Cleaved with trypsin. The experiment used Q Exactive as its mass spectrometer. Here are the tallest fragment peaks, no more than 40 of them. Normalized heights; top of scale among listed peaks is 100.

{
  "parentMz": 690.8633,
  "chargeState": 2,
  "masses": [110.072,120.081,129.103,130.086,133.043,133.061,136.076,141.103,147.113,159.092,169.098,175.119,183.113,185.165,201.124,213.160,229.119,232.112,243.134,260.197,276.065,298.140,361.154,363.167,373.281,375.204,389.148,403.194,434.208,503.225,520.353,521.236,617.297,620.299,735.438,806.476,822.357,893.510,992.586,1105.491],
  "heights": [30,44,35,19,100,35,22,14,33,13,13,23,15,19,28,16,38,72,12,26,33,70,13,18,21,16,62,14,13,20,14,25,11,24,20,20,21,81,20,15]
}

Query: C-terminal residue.
Lysine, i.e. K.

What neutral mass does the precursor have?
Mass (neutral) 1379.712 Da, computed as (m/z − 1.00728) × 2.

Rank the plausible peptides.
LDC[Carbamidomethyl]VSATNFLLK (near certain, 99%)

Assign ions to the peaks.
120.081 -> immonium F | 129.103 -> y1-H2O | 130.086 -> y1-NH3 | 133.043 -> immonium C(cam) | 147.113 -> y1 | 201.124 -> a2 | 229.119 -> b2 | 260.197 -> y2 | 361.154 -> a3 | 363.167 -> internal TNF | 373.281 -> y3 | 375.204 -> internal NFL | 389.148 -> b3 | 520.353 -> y4 | 735.438 -> y6 | 806.476 -> y7 | 893.510 -> y8 | 992.586 -> y9